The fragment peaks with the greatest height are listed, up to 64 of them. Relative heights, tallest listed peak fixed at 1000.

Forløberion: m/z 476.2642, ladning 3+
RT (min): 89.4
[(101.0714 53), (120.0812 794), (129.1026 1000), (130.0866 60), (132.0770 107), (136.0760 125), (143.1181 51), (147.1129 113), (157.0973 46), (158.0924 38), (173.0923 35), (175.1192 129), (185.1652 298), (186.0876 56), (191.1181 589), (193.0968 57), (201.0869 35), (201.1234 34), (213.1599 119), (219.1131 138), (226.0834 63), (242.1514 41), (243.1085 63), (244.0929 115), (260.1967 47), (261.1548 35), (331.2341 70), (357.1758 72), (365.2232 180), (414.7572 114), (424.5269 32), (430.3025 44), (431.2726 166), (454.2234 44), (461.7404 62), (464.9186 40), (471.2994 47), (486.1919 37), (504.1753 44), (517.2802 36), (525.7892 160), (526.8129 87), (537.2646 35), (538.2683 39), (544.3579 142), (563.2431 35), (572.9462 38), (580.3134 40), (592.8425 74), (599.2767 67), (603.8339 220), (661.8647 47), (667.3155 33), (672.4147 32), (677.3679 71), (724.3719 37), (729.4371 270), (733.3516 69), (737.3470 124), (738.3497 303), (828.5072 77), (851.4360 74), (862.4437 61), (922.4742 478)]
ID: NQDQLVGQIAK(+57.02)R [fair, 75%]; else anything else [speculative, 25%]
Identified fragments: 101.0714 [imm. Q] | 158.0924 [y1-NH3] | 175.1192 [y1] | 226.0834 [b2-NH3] | 243.1085 [b2] | 357.1758 [internal-DQL] | 365.2232 [y6++] | 414.7572 [y7++] | 431.2726 [y3] | 471.2994 [y8++] | 486.1919 [b4] | 526.8129 [y9-NH3++] | 544.3579 [y4] | 592.8425 [y10++] | 599.2767 [b5] | 672.4147 [y5] | 729.4371 [y6] | 738.3497 [b7-NH3] | 828.5072 [y7]

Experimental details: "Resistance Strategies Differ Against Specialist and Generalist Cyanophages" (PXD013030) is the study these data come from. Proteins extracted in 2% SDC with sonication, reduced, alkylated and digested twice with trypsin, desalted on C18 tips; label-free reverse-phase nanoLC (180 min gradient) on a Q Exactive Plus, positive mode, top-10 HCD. Conditions of this sample: organism: Synechococcus; treatment: cyanophage infection. Proteolytic enzyme: trypsin. The experiment used HCD for fragmentation.